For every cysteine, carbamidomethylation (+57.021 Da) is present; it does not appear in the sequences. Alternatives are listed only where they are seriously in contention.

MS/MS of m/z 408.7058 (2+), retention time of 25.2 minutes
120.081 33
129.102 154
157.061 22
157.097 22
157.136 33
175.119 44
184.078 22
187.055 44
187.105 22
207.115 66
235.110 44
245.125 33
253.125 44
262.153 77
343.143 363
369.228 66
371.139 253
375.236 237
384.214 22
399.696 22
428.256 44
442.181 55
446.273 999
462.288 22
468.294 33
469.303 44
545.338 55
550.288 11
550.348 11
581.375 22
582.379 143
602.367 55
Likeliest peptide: unassigned
Neutral mass: 815.397 Da

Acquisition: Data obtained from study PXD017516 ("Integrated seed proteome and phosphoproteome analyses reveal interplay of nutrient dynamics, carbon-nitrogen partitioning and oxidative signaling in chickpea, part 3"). The specimen is from Cicer arietinum. Recorded for this sample: material: seed; extract: TiO2 phosphopeptide enrichment. The protein sample was treated with trypsin for digestion. MS used: TripleTOF 6600.